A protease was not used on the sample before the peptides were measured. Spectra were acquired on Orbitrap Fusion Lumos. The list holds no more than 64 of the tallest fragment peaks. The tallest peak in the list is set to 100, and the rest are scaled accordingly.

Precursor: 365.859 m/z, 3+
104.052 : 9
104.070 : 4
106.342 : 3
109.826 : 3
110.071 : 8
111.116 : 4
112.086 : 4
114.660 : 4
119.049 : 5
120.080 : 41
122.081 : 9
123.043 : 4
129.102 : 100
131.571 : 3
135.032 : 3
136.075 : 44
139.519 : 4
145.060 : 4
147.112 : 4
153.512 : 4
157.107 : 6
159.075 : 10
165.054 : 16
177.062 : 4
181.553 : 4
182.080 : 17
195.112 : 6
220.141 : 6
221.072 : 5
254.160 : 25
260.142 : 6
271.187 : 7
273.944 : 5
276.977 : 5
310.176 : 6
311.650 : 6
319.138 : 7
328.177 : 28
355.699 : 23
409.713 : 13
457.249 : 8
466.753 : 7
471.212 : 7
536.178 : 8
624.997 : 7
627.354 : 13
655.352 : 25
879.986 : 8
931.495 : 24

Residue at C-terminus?
Tyrosine, Y.

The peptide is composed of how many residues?
Length: 9 residues.

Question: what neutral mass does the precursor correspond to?
Neutral mass = 3 × (m/z − 1.00728) = 1094.555 Da.

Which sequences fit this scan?
RPKGSEMKY
How sure: 0.99
Alternatives: none

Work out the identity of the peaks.
182.080 (y1 +Y), 310.176 (y2 +K), 254.160 (b2 +RP), 220.141 (b4(2+) +KG), 655.352 (b6 +SE), 328.177 (b6(2+)), 627.354 (a6), 104.052 (immonium M), 112.086 (immonium R-NH3), 136.075 (immonium Y)

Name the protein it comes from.
Myb-binding protein 1A (MYBBP1A, Q9BQG0, Homo sapiens), residues 64 to 72.

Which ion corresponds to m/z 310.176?
m/z 310.176, ion y2, the last 2 residues (KY), charge 1+.

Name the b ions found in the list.
b2, b4 and b6.